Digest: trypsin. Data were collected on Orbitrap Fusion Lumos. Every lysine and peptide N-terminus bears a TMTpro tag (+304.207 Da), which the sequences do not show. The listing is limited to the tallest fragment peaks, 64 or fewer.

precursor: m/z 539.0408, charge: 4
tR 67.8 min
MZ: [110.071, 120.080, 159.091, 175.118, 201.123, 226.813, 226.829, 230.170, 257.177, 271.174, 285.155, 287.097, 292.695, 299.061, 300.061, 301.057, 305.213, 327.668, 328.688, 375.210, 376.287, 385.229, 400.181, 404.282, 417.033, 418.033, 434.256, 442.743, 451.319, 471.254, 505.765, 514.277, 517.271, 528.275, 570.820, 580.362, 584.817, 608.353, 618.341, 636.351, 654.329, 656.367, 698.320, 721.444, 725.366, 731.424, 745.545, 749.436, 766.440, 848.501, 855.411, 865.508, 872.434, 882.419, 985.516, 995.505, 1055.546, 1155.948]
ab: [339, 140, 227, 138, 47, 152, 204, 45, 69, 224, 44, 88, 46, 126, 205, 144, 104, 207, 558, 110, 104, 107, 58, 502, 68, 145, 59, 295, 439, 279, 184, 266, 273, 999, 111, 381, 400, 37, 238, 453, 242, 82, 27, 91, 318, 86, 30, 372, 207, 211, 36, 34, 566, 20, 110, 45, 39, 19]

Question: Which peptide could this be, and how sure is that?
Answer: VHDLDGNLIFAHNLDR (secure, 99%)

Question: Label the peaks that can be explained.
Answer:
b7^2	528.28
y7	872.43
b3^2	328.69
b1	404.28
b8^2	584.82
imm. H	110.07
y6	725.37
b5^2	442.74
b6^2	471.25
y4	517.27
y5	654.33
b2^2	271.17
y5^2	327.67
imm. F	120.08
y1	175.12
y8	985.52
b4^2	385.23
whole tag	305.21
a1	376.29
DGN internal	287.10
b3	656.37
LDGN internal	400.18
GNL internal	285.16
b7	1055.55
y7-17	855.41
Probably co-isolated: ETTIVWEK (3+, m/z 538.65): y1 451.32, y2 580.36, b3 636.35, b4 749.44, y3 766.44, b5 848.50, y4 865.51